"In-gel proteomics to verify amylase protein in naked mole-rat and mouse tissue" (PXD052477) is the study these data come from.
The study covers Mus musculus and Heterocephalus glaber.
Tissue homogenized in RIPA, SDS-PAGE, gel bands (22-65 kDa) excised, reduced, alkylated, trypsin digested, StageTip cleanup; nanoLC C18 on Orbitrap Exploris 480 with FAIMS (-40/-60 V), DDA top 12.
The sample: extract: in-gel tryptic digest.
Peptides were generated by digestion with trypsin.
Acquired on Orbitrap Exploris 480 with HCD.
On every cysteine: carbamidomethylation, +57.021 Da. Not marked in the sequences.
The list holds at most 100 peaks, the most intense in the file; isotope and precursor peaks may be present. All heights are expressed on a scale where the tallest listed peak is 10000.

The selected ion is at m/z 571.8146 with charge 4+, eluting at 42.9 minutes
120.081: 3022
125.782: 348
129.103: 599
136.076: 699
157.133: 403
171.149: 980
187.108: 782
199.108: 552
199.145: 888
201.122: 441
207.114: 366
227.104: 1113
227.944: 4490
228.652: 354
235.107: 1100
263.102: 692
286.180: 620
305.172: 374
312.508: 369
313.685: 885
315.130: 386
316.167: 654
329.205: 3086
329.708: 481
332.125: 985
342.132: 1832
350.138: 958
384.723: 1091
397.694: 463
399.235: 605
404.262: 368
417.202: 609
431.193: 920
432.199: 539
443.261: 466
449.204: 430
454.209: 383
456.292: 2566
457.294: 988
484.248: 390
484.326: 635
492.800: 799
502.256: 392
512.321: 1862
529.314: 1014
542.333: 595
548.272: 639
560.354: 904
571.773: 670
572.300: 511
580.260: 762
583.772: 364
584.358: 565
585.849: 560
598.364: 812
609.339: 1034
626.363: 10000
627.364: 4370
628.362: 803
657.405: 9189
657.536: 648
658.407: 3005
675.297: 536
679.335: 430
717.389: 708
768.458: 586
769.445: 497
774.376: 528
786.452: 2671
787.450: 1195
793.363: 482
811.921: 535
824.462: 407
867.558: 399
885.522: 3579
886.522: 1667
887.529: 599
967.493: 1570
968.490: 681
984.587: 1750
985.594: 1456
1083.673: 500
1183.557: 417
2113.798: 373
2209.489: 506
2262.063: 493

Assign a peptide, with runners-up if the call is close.
IRELNPEDFSVVVEPGVTRK
P(correct): 99%
Other contenders: none in contention

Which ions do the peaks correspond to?
120.081 F immonium, 129.103 y1-H2O, 171.149 internal VV-CO, 187.108 internal SV, 199.108 internal PE-CO, 199.145 internal VV, 201.122 internal VT, 207.114 internal FS-CO, 227.104 internal PE, 235.107 internal FS, 263.102 internal DF, 286.180 internal SVV, 305.172 b5-NH3++, 313.685 b5++, 329.205 y6++, 329.708 y6++ iso1, 332.125 internal DFS-H2O, 342.132 internal PED, 350.138 internal DFS, 384.723 y7-H2O++, 399.235 b3, 404.262 y3, 443.261 y8++, 449.204 internal DFSV, 484.248 b8++, 484.326 a4, 492.800 y9++, 512.321 b4, 542.333 y10++, 560.354 y5, 585.849 y11++, 609.339 b5-NH3, 626.363 b5, 627.364 b5 iso1, 628.362 b5 iso2, 657.405 y6, 658.407 y6 iso1, 675.297 internal PEDFSV, 786.452 y7, 787.450 y7 iso1, 885.522 y8, 886.522 y8 iso1, 887.529 y8 iso2, 967.493 b8, 968.490 b8 iso1, 984.587 y9, 985.594 y9 iso1, 1083.673 y10, 1183.557 b10-H2O

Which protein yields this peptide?
Probable D-lactate dehydrogenase, mitochondrial (LDHD, A0A0N8EUS0, Heterocephalus glaber), residues 122 to 141; number of other genes with the same peptide: 1.